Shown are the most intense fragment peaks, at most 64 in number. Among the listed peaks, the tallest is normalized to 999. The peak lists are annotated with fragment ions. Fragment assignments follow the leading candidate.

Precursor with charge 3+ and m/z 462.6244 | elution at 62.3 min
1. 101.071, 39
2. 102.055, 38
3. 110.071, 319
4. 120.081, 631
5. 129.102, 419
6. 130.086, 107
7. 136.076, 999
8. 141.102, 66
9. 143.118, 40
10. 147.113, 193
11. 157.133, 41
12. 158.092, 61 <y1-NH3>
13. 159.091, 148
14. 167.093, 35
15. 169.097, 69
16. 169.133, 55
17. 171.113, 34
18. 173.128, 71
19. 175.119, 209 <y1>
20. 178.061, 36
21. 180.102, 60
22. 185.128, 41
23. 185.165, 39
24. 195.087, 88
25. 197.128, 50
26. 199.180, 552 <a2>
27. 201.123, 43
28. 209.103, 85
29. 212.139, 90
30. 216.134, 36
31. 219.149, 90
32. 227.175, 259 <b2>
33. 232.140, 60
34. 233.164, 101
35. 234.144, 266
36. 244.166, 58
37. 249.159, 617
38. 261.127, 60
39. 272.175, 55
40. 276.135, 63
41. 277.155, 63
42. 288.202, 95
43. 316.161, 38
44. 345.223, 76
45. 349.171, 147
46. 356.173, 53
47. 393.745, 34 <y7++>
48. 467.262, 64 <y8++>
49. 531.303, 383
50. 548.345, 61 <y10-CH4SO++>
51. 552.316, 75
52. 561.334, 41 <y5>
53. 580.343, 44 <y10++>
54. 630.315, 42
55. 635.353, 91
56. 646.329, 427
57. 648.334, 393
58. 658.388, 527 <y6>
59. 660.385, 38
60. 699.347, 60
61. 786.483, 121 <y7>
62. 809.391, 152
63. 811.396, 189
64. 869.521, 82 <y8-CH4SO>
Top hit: ILLLM(ox)KPSVLSR (0.99)
Mods: oxidation on M5
Calculated monoisotopic mass: 1384.8476 Da
Matched intensity: 21%
Backbone bonds with an ion: 6 of 11
Taxon: Homo sapiens
Order not shown by the fragments: S8-S11
Probable co-eluting peptide: LYDWGLR/2 at m/z 461.74, with b2 277.155, y2 288.202, y3 345.223, y4 531.303, y5 646.329, y6 809.391

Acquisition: The material is from Homo sapiens. Sample conditions: strain: VCaP; material: prostate cancer cell line. Digestion of the proteins employed trypsin. The mass spectrometer used was Q Exactive Plus, with HCD as the fragmentation method.